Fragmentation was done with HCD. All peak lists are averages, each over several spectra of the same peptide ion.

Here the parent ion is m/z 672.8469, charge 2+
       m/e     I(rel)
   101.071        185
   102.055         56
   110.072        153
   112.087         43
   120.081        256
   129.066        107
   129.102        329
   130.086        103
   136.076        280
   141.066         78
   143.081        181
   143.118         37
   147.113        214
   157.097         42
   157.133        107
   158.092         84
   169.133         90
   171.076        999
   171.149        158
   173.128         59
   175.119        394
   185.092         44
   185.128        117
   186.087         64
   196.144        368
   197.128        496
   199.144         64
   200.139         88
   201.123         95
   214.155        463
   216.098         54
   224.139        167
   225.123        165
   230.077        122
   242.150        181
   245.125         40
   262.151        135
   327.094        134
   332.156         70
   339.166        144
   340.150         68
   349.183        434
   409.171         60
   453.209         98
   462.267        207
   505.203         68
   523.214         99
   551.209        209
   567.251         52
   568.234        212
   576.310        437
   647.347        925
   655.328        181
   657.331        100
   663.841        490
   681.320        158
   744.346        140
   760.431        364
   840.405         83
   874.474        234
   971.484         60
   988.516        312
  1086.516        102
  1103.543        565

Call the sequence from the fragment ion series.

Precursor: m/z 672.8469; charge: 2+; neutral mass: 1343.679 Da.

y ions in order from the C-terminus, measured from water plus a proton (19.018):
y1 175.119: +156.101 = R
y2 262.151: +87.032 = S
y3 349.183: +87.032 = S
y4 462.267: +113.084 = L/I
y5 576.310: +114.043 = N
y6 647.347: +71.037 = A
y7 760.431: +113.084 = L/I
y8 874.474: +114.043 = N
y9 988.516: +114.042 = N
y10 1103.543: +115.027 = D
Whole peptide (MH+) minus the last y ion: 241.14 = maybe L/I + Q; order not shown

Partial sequence: [241.14]DNNLANLSSR. L stands for leucine or isoleucine, which have the same mass.

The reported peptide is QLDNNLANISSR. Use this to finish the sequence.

241.14 = QL (calculated 241.143)
Total: 1343.679 Da calculated, 1343.679 Da from the precursor.

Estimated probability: 0.99
Fragment ions: y6+ at 647.347; y10+ at 1103.543; parent-H2O++ at 663.841; a2+ at 214.155; y5+ at 576.310; y3+ at 349.183; y1+ at 175.119; y7+ at 760.431; y9+ at 988.516; y8+ at 874.474; b5-NH3+ at 568.234; y4+ at 462.267; a1+ at 101.071; b2+ at 242.150; b2-H2O+ at 224.139; b2-NH3+ at 225.123; b6-NH3+ at 681.320; b3-H2O+ at 339.166; y2+ at 262.151; int DN at 230.077; int LA at 185.128; int LA-CO at 157.133; y10-NH3+ at 1086.516; b4-H2O+ at 453.209; int IS at 201.123; y1-NH3+ at 158.092; y3-NH3+ at 332.156; b3-NH3+ at 340.150; int AN at 186.087; y9-NH3+ at 971.484; int IS-CO at 173.128; b5-H2O+ at 567.251; imm(R-NH3) at 112.087; y2-NH3+ at 245.125